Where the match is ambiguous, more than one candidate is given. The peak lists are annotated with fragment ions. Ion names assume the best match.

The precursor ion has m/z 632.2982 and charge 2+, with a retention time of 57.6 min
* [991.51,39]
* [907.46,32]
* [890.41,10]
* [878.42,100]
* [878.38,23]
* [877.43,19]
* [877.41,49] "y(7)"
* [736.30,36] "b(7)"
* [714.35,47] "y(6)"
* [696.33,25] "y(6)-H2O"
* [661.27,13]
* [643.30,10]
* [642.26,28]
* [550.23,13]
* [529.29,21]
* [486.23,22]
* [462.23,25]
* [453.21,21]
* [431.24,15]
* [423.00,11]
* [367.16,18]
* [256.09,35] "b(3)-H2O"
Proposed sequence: ADSLYADFYAK [strong, 90%]
Modifications: none
Elemental formula: C59H82N12O19
Calculated mass: 1262.5819 Da
Cleavages seen: 3 of 10
Source protein: Cobalt-zinc-cadmium resistance protein CzcA (SAMN05444388_1253, A0A1M6Y2J2)
Position in protein: 1188-1198

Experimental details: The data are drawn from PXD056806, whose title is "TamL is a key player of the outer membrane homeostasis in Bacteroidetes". The sample derives from Flavobacterium johnsoniae. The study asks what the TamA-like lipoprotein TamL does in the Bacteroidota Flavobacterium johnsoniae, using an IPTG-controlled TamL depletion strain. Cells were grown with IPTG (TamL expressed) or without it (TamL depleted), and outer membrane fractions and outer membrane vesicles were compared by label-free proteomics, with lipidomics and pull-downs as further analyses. Experimental condition: medium: CYE medium. Proteins were cut into peptides with trypsin. Data acquired on timsTOF Pro.